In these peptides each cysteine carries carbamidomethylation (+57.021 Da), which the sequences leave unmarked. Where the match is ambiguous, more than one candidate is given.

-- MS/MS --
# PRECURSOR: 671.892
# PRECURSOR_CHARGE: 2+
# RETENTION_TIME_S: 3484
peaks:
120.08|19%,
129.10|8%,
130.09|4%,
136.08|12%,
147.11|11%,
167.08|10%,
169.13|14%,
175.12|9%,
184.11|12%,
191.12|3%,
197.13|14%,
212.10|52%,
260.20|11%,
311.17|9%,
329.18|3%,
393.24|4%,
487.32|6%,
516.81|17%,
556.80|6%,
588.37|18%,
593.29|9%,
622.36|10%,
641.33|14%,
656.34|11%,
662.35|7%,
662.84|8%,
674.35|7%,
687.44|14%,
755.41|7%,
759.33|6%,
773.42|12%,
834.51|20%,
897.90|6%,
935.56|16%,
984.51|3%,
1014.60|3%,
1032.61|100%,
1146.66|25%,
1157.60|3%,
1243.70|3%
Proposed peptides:
#1 VPNPTFVTQVLK (confidence 99%)
Modified residues: none | Chemical formula: C63H103N15O17 | Intensity explained: 79% | Backbone bonds with an ion: 11 of 11 | Species: Brucella abortus | Observed mass: 1341.769 Da | Stretches of unproven order: none
What each peak is:
F immonium: 120.08
y1-H2O: 129.10
y1-NH3: 130.09
y1: 147.11
a2: 169.13
internal-PN-CO: 184.11
b2: 197.13
internal-PN: 212.10
y2: 260.20
b3: 311.17
internal-VTQ: 329.18
y4: 487.32
y9²⁺: 516.81
y5: 588.37
y11²⁺: 622.36
b6: 656.34
internal-PTFVTQ: 674.35
y6: 687.44
b7: 755.41
y7: 834.51
y8: 935.56
b9: 984.51
y9-H2O: 1014.60
y9: 1032.61
y10: 1146.66
y11: 1243.70

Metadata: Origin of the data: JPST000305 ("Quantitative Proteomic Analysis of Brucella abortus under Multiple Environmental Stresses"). In terms of species, the sample is from Brucella abortus. Sample details: strain: 104-M; material: cells. The peptides come from proteins digested with trypsin. Note that the instrument was Q Exactive.